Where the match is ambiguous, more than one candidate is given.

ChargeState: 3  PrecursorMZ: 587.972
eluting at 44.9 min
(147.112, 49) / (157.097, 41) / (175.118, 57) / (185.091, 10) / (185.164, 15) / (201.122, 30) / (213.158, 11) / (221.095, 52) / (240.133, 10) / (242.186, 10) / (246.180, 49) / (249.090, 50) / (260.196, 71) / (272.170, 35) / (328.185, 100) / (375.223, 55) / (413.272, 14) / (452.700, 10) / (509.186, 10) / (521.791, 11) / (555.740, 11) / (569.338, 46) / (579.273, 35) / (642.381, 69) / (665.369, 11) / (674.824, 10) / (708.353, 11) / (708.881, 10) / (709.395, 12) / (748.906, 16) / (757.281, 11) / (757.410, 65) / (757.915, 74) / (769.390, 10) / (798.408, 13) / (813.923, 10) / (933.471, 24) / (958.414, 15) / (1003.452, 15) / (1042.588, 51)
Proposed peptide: M[+15.9949]TPSSSLGSQKPVAEVK, almost certain
Elemental formula: C74H128N20O27S
Cleavages seen: 8 of 16
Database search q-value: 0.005
Protein: Senataxin (Setx, A0A8I5ZYQ6)
Fragment ions: 147.11 y1 +K, 246.18 y2 +V, 375.22 y3 +E, 642.38 y6 +PVA, 1042.59 y10, 521.79 y10(2+), 665.37 y13(2+) +SSL, 708.88 y14(2+) +S, 757.41 y15(2+) +P, 249.09 b2 +M[+15.9949]T, 569.34 y11-H2O(2+), 748.91 y15-NH3(2+), 185.09 b2-CH4SO, 221.10 a2, 201.12 internal SL, 757.92 y15(2+) iso1

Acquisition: Sample: Rattus norvegicus. Sample conditions: material: beta cell line (insulinoma cells); extract: anti-FLAG co-immunoprecipitate, on-bead tryptic digest. Protease: trypsin. MS/MS on Q Exactive, fragmentation by HCD.